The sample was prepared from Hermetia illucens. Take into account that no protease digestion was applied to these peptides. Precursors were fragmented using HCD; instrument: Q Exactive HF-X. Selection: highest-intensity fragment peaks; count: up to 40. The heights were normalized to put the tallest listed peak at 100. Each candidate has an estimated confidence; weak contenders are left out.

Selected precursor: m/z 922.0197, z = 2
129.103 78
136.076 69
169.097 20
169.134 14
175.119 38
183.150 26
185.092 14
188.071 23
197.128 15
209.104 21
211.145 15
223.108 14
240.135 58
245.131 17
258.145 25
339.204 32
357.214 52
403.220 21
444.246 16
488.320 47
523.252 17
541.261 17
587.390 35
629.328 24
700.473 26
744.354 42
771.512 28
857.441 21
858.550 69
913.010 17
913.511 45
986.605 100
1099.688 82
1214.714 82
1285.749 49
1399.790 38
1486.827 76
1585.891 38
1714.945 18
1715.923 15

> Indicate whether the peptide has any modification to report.
No.

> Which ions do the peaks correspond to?
175.119 -> y1 +R; 488.320 -> y4 +SLI; 587.390 -> y5 +V; 700.473 -> y6 +I; 771.512 -> y7 +A; 858.550 -> y8 +S; 986.605 -> y9 +Q; 1099.688 -> y10 +I; 1214.714 -> y11 +D; 1285.749 -> y12 +A; 1399.790 -> y13 +N; 1486.827 -> y14 +S; 1585.891 -> y15 +V; 1714.945 -> y16 +E; 258.145 -> b2 +KE; 357.214 -> b3 +V; 444.246 -> b4 +S; 629.328 -> b6 +NA; 744.354 -> b7 +D; 857.441 -> b8 +I; 240.135 -> b2-18; 339.204 -> b3-18; 541.261 -> b5-17; 913.010 -> precursor-18^2+; 913.511 -> precursor-17^2+

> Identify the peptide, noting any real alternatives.
KEVSNADIQSAIVSLIR
Confidence in the match: 99%
Not ruled out: none found

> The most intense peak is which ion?
The ion observed at m/z 986.605 is y9. It represents the last 9 residues (QSAIVSLIR), charge 1+.